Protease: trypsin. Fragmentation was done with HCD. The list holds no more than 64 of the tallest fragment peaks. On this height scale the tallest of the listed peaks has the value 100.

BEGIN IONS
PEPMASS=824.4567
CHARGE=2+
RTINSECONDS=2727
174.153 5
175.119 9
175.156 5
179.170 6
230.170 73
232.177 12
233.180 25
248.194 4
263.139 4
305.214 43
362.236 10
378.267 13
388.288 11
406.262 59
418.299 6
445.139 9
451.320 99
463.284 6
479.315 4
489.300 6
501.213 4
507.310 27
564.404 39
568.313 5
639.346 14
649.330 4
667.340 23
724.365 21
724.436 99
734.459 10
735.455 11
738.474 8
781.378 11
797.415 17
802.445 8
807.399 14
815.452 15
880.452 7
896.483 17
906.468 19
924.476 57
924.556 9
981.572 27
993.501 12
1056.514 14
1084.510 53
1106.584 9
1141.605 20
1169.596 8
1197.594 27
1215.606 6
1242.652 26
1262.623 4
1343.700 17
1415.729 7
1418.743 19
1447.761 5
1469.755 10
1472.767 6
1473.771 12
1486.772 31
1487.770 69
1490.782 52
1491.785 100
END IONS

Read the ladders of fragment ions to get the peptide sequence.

At charge 2+, a precursor m/z of 824.4567 gives a neutral mass of 1646.899 Da.

y ions: C-terminus first, starting mass water plus a proton (19.018):
y1 451.320: +432.302 = K(+304.21)
y2 564.404: +113.084 = L/I
y3 724.436: +160.032 = C(+57.02)
y5 924.556: +200.120 = maybe L/I + S, or T + V; order not shown
y6 981.572: +57.016 = G
y7 1141.605: +160.033 = C(+57.02)
y8 1242.652: +101.047 = T
From the last y ion up to MH+: 405.25 = T with the terminal +304.21

b ladder, read from the N-terminal end, beginning with a proton (1.007):
b1 406.262: +405.255 = T with the terminal +304.21
b2 507.310: +101.048 = T
b3 667.340: +160.030 = C(+57.02)
b4 724.365: +57.025 = G
b6 924.476: +200.111 = maybe L/I + S, or T + V; order not shown
b7 1084.510: +160.034 = C(+57.02)
b8 1197.594: +113.084 = L/I
Delta mass, final b ion to full peptide (MH+ minus water): 432.30 = K(+304.21)

Putting the steps together: (+304.21)-TTC(+57.02)G<200.111>C(+57.02)LK(+304.21). This is not a full sequence. L = Leu or Ile.

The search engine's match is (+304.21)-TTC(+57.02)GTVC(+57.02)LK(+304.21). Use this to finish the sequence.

Gap 200.111 -> TV (200.116)
Calculated mass 1646.898 Da; observed 1646.899 Da.

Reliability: 99%
Fragment ions: 724.436 [y3], 451.320 [y1], 406.262 [b1], 924.476 [b6], 1084.510 [b7], 305.214 [tag ion], 564.404 [y2], 1197.594 [b8], 981.572 [y6], 507.310 [b2], 1242.652 [y8], 667.340 [b3], 724.365 [b4], 1141.605 [y7], 906.468 [b6-H2O], 896.483 [a6], 815.452 [parent-H2O 2+], 807.399 [b5-H2O], 639.346 [a3], 1056.514 [a7], 378.267 [a1], 924.556 [y5], 1169.596 [a8], 489.300 [b2-H2O], 479.315 [a2], 649.330 [b3-H2O]